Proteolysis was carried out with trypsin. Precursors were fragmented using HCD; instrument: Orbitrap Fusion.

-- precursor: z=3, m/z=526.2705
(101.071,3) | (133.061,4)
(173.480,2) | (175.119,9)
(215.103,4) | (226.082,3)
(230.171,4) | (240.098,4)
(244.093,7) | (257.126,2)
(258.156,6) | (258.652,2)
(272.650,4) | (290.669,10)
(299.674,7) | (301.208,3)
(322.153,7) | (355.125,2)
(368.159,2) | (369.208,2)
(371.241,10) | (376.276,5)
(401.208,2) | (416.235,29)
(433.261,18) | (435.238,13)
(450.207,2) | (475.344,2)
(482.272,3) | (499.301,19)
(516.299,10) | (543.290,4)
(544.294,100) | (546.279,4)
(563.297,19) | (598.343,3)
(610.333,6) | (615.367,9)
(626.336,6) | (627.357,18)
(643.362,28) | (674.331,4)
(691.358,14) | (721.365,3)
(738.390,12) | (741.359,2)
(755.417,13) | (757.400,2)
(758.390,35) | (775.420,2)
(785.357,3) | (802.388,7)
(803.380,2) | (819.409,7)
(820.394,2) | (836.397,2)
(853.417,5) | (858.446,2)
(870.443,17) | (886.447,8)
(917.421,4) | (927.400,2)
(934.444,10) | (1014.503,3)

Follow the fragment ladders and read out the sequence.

Given a precursor m/z of 526.2705 and a charge of 3+, the neutral mass equals 1575.790 Da.

y ions read from the C-terminal end; the starting point is water plus a proton (19.018):
y1 175.119: +156.101 = R
y2 322.153: +147.034 = M(+15.99)
y3 435.238: +113.085 = L/I
y4 563.297: +128.059 = Q
y5 691.358: +128.061 = Q
y6 819.409: +128.051 = Q
y7 934.444: +115.035 = D
From the last y ion to the intact peptide (MH+): 642.35 = a gap (residues unknown)

b series, read from the N-terminus, starting from a proton (1.007):
b1 301.208: +300.201 = A with the terminal +229.16
b2 416.235: +115.027 = D
b3 544.294: +128.059 = Q
b4 643.362: +99.068 = V
b5 758.390: +115.028 = D
b6 886.447: +128.057 = Q
b7 1014.503: +128.056 = Q

The spectrum is assigned to (+229.16)-ADQVDQQQLM(+15.99)R, calculated mass 1575.788 Da. The ladders do not distinguish L from I.

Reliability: confident, 99%
Ion assignments:
Imm-Q: 101.071
y1: 175.119
int(VD): 215.103
cleaved tag: 230.171
int(DQ): 244.093
int(QQ): 257.126
y2-64: 258.156
b1: 301.208
y2: 322.153
y3-64: 371.241
b2: 416.235
y3: 435.238
y4-64: 499.301
a3: 516.299
b3: 544.294
y4: 563.297
a4: 615.367
b4-17: 626.336
y5-64: 627.357
b4: 643.362
y5-17: 674.331
y5: 691.358
b5-17: 741.359
y6-64: 755.417
b5: 758.390
y6-17: 802.388
y6: 819.409
y7-64: 870.443
b6: 886.447
y7-17: 917.421
y7: 934.444
b7: 1014.503